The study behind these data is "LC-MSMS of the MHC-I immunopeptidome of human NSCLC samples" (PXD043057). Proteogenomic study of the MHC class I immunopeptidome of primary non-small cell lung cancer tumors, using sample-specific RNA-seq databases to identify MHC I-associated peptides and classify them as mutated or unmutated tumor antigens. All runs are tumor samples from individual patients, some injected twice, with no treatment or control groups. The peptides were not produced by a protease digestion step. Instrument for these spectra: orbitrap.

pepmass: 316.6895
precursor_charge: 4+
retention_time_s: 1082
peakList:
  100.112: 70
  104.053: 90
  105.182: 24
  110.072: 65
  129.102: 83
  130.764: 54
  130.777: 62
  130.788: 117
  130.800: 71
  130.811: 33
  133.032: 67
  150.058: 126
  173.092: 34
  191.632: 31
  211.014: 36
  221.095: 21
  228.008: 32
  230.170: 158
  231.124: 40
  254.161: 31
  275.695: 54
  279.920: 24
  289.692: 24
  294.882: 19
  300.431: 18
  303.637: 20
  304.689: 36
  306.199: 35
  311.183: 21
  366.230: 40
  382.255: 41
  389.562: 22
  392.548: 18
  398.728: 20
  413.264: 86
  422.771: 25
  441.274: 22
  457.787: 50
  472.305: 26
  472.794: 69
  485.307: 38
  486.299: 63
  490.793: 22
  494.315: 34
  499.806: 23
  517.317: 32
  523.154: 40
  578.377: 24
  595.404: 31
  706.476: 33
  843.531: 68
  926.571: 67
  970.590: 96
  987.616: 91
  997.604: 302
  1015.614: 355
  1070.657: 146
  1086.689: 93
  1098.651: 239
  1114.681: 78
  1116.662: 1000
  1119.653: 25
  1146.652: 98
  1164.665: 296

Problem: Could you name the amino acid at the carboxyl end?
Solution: That is valine (V).

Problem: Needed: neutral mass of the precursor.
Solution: 1262.729 Da, calculated as (m/z − 1.00728) × 4.

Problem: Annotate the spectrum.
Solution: 1015.614 (b9), 997.604 (b9-18), 1146.652 (b10), 987.616 (a9), 104.053 (M immonium), 413.264 (b7-18^2), 472.794 (b8^2), 843.531 (b7), 926.571 (b8-18), 110.072 (H immonium), 382.255 (b3), 706.476 (b6), 254.161 (b2), 191.632 (b3^2), 578.377 (b5), 289.692 (b5^2), 389.562 (y10^3)

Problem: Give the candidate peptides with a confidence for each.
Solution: {"PRKPVKHTAMV": "very high, 99%"}

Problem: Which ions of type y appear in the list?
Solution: y10.